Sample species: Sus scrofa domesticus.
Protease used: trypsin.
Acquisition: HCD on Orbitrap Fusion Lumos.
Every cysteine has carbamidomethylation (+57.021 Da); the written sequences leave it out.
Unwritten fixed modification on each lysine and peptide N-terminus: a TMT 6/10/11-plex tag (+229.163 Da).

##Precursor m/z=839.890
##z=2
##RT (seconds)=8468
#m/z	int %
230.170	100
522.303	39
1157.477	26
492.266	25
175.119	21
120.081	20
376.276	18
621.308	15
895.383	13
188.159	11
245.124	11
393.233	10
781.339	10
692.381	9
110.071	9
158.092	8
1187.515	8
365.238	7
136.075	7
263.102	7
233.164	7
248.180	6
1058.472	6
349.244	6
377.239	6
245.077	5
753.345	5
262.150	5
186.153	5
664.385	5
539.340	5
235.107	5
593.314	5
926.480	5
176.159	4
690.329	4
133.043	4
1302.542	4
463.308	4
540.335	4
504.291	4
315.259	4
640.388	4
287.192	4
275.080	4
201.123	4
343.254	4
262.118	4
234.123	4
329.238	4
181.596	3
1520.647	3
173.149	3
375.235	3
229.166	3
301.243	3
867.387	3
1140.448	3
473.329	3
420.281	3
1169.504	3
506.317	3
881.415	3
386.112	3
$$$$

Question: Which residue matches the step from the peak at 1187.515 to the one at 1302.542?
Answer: Observed 115.027, residue mass 115.027, matched to aspartate (D).

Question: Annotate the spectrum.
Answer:
- 175.119: y1 +R
- 262.150: y2 +S
- 375.235: y3 +I
- 522.303: y4 +F
- 1058.472: y8
- 1187.515: y9 +E
- 1302.542: y10 +D
- 377.239: b1 +F
- 492.266: b2 +D
- 621.308: b3 +E
- 781.339: b4 +C
- 895.383: b5 +N
- 1157.477: b7 +FD
- 158.092: y1-17
- 245.124: y2-17
- 504.291: y4-18
- 881.415: y7-17
- 1169.504: y9-18
- 1140.448: b7-17
- 349.244: a1
- 593.314: a3
- 753.345: a4
- 867.387: a5
- 201.123: IS internal
- 234.123: NF-28 internal
- 235.107: FD-28 internal
- 245.077: DE internal
- 262.118: NF internal
- 263.102: FD internal
- 275.080: CN internal
- 120.081: imm F
- 133.043: imm C(cam)
- 230.170: whole tag

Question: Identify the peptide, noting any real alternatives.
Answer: FDECNFDFISR (confidence 99%)

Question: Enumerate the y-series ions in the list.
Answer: y1, y2, y3, y4, y8, y9 and y10.

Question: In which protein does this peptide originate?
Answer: CD59 glycoprotein (CD59, O62680), residues 68 to 78.